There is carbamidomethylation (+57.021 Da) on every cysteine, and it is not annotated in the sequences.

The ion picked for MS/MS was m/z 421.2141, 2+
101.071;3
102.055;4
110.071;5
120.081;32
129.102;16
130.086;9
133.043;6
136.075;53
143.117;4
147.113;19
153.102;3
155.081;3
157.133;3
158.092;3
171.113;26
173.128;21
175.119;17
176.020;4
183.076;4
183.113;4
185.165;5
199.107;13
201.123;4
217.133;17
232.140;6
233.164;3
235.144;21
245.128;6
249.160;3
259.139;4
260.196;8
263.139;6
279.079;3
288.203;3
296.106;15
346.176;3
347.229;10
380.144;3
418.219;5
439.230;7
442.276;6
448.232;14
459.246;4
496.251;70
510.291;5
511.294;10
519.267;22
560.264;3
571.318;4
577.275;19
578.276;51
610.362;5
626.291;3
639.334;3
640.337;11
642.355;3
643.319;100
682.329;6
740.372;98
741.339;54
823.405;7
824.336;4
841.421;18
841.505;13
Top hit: TPFGYTR
Estimated confidence: 98%
Modifications: none
Calculated mass: 840.4130 Da
Error: +0.8 ppm
Bonds covered: 5 of 6
Order not fixed by the main ion series: Y5-T6
Marked peaks:
643.319 y5
740.372 y6
496.251 y4
136.075 imm. Y
120.081 imm. F
171.113 a2
841.421 parent
217.133 internal-PF-CO
175.119 y1
199.107 b2
439.230 y3
245.128 internal-PF
259.139 y2-NH3
158.092 y1-NH3
626.291 y5-NH3
346.176 b3

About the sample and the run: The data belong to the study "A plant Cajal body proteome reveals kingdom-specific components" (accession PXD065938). Organism of origin: Nicotiana benthamiana. Experimental condition: material: leaf nuclear fractions and isolated Cajal bodies; extract: fluorescence-activated sorted nuclei and particles, crosslink reversed; method: label-free, Orbitrap Exploris 480, top20 HCD; pooled peak list. Digest: trypsin. Fragments with a clear isotope pattern were recalculated as singly charged ions.